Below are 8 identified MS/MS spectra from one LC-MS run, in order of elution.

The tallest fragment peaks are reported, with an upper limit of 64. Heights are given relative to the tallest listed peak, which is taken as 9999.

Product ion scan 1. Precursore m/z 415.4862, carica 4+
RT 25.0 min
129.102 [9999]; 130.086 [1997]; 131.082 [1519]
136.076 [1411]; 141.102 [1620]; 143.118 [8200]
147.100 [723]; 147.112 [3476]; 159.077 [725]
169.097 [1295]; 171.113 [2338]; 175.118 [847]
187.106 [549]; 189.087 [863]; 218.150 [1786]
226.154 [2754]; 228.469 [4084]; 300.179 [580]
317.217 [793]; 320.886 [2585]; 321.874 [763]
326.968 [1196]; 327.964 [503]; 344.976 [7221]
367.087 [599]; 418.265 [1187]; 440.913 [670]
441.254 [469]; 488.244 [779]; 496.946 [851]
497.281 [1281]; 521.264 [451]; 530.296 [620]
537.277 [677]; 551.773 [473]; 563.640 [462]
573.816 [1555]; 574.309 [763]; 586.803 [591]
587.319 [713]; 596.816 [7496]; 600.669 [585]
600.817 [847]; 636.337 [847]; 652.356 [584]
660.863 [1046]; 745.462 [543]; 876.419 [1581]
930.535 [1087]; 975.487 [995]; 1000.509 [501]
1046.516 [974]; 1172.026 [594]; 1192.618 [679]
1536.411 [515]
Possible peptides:
1. AVAPKPSSRGEYVVAK (prob. 0.90)
Modifications: none
Mass error: +0.3 ppm
Intensity explained: 48%
Bonds covered: 6 of 15
Fragment assignments: y1-H2O 129.10 | y1-NH3 130.09 | Y immonium 136.08 | a2 143.12 | y1 147.11 | b2 171.11 | y2 218.15 | y3 317.22 | y12^3 440.91 | y14^3 496.95 | y14^3 isotope 497.28 | y11^2 596.82 | y12-NH3^2 652.36 | y12^2 660.86 | y11 1192.62

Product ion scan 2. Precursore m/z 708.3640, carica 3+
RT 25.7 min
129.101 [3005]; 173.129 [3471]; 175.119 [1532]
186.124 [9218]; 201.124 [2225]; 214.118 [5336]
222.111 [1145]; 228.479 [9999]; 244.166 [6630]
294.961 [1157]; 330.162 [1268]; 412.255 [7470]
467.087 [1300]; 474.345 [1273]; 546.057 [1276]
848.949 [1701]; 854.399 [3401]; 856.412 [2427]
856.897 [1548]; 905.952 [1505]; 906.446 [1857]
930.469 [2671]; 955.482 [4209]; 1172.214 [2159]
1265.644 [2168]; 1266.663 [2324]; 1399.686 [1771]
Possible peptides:
1. NVVDSSQKPTPSAREDPAPK (prob. 0.90)
Modifications: none
Mass error: +2.2 ppm
Intensity explained: 52%
Bonds covered: 6 of 19
Fragment assignments: y1-H2O 129.10 | a2 186.12 | b2 214.12 | y2 244.17 | y4 412.26 | b16^2 856.41 | y17^2 905.95 | y17^2 isotope 906.45 | b9 955.48 | y12 1265.64

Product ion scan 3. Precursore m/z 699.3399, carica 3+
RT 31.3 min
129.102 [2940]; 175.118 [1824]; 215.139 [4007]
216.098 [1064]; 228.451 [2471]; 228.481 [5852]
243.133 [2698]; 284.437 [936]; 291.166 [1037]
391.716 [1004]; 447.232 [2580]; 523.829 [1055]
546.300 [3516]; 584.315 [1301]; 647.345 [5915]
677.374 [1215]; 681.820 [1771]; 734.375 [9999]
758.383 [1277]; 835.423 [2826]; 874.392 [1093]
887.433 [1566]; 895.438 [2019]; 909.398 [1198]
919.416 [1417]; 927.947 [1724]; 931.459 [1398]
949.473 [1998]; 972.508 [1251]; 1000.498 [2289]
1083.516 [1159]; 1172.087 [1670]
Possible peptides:
1. LENARLSSEM[Oxidation]NTSTVNSAR (prob. 0.99)
Modifications: oxidation on M10
Mass error: +0.7 ppm
Intensity explained: 60%
Bonds covered: 10 of 18
Fragment assignments: y1 175.12 | a2 215.14 | internal NT 216.10 | b2 243.13 | y4 447.23 | y5 546.30 | b5 584.32 | y6 647.35 | b12^2 681.82 | y7 734.38 | y8 835.42 | y9-H2O 931.46 | y9 949.47 | a9 972.51 | b9 1000.50

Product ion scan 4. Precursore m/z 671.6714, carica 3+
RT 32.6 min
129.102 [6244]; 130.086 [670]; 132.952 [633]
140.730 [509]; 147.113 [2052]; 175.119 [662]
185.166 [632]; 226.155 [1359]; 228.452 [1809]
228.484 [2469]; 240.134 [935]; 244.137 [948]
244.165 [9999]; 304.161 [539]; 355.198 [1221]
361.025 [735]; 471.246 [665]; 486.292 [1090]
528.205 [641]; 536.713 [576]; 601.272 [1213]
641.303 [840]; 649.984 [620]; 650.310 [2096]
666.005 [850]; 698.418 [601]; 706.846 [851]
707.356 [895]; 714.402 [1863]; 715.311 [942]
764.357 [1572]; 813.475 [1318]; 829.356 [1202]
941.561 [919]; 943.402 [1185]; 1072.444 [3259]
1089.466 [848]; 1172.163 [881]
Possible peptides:
1. SRENNNNNEKVLDLEPK (prob. 0.99)
Modifications: none
Mass error: +0.0 ppm
Intensity explained: 76%
Bonds covered: 12 of 16
Fragment assignments: y1-H2O 129.10 | y1-NH3 130.09 | y1 147.11 | y2-H2O 226.16 | b2 244.14 | y2 244.17 | y3-H2O 355.20 | internal LDLE 471.25 | y4 486.29 | b9-NH3^2 528.21 | b5 601.27 | b11-H2O^2 641.30 | b11^2 650.31 | parent-NH3^3 666.01 | b12^2 706.85 | y6 714.40 | b6 715.31 | b13^2 764.36 | y7 813.48 | b7 829.36 | y8 941.56 | b8 943.40 | b9 1072.44

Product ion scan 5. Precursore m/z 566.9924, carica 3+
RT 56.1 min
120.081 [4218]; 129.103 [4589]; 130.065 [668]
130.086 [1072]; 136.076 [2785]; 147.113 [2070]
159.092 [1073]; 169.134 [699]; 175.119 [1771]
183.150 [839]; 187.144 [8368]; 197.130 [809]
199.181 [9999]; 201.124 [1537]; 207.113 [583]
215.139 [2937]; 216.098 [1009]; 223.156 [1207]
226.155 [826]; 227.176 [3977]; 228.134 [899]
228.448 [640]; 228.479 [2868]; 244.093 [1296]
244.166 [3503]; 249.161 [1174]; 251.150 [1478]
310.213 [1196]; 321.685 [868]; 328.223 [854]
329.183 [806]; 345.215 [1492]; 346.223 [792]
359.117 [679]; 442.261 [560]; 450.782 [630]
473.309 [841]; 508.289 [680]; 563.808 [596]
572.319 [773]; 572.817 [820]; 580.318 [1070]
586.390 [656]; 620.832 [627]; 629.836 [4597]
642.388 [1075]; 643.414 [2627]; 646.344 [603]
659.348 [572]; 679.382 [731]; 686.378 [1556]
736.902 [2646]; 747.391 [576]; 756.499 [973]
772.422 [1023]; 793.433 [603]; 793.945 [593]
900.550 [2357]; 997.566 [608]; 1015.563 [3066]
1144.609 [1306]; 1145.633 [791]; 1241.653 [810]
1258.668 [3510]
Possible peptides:
1. ILTINEDGSLGLKTPK (prob. 0.99)
Modifications: none
Mass error: -0.6 ppm
Intensity explained: 67%
Bonds covered: 13 of 15
Fragment assignments: y1-H2O 129.10 | y1-NH3 130.09 | y1 147.11 | internal LT-CO 187.14 | internal LT-H2O 197.13 | a2 199.18 | internal SL 201.12 | internal LT 215.14 | internal NE-CO 216.10 | y2-H2O 226.16 | b2 227.18 | internal IN 228.13 | internal NE 244.09 | y2 244.17 | b3-H2O 310.21 | b3 328.22 | internal TIN 329.18 | y3 345.22 | internal NED 359.12 | y9-NH3^2 442.26 | y9^2 450.78 | y4 473.31 | y10^2 508.29 | y11-H2O^2 563.81 | y11^2 572.82 | y5 586.39 | y12-H2O^2 620.83 | y12^2 629.84 | y6 643.41 | y13^2 686.38 | y14^2 736.90 | y7 756.50 | y9 900.55 | y10-H2O 997.57 | y12 1258.67

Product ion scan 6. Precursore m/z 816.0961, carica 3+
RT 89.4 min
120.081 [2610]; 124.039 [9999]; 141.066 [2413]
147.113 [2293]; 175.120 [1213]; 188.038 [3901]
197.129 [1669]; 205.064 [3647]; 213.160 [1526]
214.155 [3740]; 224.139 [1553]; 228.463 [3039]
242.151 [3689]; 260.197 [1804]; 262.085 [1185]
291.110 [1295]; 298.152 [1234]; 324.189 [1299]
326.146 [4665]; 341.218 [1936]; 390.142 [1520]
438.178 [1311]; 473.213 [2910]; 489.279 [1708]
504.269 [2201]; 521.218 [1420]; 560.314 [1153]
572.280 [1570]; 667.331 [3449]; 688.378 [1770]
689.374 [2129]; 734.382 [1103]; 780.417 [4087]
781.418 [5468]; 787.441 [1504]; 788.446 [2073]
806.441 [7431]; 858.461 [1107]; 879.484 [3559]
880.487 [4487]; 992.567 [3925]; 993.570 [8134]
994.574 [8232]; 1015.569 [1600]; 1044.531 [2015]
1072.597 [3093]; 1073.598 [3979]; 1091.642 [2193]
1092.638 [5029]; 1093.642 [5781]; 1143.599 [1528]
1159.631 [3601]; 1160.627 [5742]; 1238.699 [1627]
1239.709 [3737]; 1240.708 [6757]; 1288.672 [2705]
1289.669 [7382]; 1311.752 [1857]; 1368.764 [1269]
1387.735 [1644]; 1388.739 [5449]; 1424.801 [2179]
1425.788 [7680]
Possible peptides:
1. VTELEDKFDLLVDANDVILER (prob. 0.90)
Modifications: none
Mass error: +1.1 ppm
Intensity explained: 7%
Bonds covered: 5 of 20
Fragment assignments: F immonium 120.08 | y1 175.12 | y13-NH3^2 734.38 | y7 858.46 | y15^2 880.49 | y9 1044.53 | y10 1143.60

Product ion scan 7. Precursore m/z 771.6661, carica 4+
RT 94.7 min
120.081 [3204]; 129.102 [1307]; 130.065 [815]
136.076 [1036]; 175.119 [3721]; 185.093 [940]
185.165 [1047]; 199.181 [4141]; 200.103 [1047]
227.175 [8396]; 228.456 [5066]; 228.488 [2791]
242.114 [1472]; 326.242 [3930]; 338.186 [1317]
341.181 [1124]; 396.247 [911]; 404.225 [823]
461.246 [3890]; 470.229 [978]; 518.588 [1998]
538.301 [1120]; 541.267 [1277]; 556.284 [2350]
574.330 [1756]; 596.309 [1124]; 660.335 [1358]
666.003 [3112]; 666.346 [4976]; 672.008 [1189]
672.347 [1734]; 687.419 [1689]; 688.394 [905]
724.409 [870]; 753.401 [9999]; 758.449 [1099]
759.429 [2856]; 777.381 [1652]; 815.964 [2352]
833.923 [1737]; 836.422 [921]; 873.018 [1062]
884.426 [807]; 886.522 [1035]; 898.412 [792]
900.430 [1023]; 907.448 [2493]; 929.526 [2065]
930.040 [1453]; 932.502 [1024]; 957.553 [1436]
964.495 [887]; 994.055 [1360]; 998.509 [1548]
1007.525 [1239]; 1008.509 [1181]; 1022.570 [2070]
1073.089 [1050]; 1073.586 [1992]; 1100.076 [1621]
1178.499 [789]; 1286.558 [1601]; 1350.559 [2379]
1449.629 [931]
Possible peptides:
1. SPVFRRDGADIHSDLFISIAQALLGGTAR (prob. 0.90)
Modifications: none
Mass error: +1.3 ppm
Intensity explained: 29%
Bonds covered: 13 of 28
Fragment assignments: F immonium 120.08 | y1 175.12 | b2 185.09 | internal IHS 338.19 | y4 404.23 | y5 461.25 | b14^3 518.59 | b15^3 556.28 | y6 574.33 | b18^3 672.01 | b18^3 isotope 672.35 | y7 687.42 | y8 758.45 | b14^2 777.38 | b15^2 833.92 | y9 886.52 | b16^2 907.45 | y10 957.55 | b18-H2O^2 998.51 | b18^2 1007.53

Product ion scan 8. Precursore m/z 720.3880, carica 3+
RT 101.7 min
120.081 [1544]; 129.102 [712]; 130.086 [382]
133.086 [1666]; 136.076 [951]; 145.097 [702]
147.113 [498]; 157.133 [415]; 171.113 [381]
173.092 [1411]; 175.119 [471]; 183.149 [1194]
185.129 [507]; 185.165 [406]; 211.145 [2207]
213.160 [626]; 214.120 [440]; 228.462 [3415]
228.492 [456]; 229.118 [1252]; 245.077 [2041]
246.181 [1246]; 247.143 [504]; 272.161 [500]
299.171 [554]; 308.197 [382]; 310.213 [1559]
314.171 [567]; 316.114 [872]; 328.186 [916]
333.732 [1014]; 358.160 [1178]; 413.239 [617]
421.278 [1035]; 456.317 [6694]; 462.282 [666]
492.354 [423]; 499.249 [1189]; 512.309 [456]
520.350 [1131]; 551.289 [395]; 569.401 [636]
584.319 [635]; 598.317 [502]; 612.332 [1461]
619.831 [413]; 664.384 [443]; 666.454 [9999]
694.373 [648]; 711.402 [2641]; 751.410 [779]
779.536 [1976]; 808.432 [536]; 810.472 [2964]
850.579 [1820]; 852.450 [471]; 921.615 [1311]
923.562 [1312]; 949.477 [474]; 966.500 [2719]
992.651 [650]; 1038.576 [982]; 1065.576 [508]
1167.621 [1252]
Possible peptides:
1. TAVFVTIFNTVNTSLNVYR (prob. 0.90)
Modifications: none
Mass error: -0.0 ppm
Intensity explained: 14%
Bonds covered: 9 of 18
Fragment assignments: F immonium 120.08 | Y immonium 136.08 | a2 145.10 | b2 173.09 | y1 175.12 | b3 272.16 | y4 551.29 | y5 664.38 | y6 751.41 | y7 852.45 | y8-NH3 949.48 | y8 966.50 | y9 1065.58

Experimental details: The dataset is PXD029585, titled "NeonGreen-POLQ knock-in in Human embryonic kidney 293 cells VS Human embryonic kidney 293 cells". Derived from Homo sapiens. Pull-down of endogenously NeonGreen-tagged DNA polymerase theta (Polθ) from nuclear extracts of HEK-293T knock-in cells to identify its binding partners, compared with the same beads incubated in extracts of untagged parental HEK cells. The study addresses how Polθ repairs DNA double-strand breaks in mitosis and interacts with homologous recombination proteins; three independent experiments were analysed. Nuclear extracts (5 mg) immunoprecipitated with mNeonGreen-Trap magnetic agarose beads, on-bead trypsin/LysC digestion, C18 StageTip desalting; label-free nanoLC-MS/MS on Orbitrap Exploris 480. Conditions of this sample: strain: HEK-293T; material: nuclear extract; extract: mNeonGreen-Trap immunoprecipitation. The peptides come from proteins digested with trypsin. Tandem mass spectra were obtained on Orbitrap Exploris 480 by means of HCD fragmentation.